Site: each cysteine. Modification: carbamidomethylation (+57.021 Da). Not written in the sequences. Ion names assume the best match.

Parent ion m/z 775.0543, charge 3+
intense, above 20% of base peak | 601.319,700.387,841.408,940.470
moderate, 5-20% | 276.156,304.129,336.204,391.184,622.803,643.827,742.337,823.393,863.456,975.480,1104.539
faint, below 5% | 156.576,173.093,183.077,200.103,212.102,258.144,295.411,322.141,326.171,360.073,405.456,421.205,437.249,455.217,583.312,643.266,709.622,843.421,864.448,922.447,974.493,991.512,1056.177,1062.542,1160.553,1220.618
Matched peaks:
276.156  y2
391.184  y3
601.319  y5
700.387  y6
863.456  y7
991.512  y8
1062.542  y9
1220.618  y11
336.204  b3
437.249  b4
841.408  b8
421.205  b8^2
940.470  b9
1160.553  b11
258.144  y2-18
583.312  y5-18
974.493  y8-17
823.393  b8-18
922.447  b9-18
173.093  internal-TA
200.103  internal-AQ
304.129  internal-YGT-18
322.141  internal-YGT
326.171  internal-PID
455.217  internal-PIDE
Possible peptides:
* VVHTSTSEVYGTAQYVPIDEK [near certain]
Modifications: none | Molecular formula: C103H159N25O36 | Calculated monoisotopic mass: 2322.1380 Da | Precursor mass error: +1.3 ppm | Explained intensity: 84% | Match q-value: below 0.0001 | Residues the ladder does not order: V1-H3, S5-E8, P17-I18, E20-K21

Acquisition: Sample conditions: organism: Bdellovibrio bacteriovorus; material: cells; extract: whole cell extract; method: Q Exactive, HCD, 120 min gradient. The enzyme used for digestion was trypsin. Ions fragmented via HCD.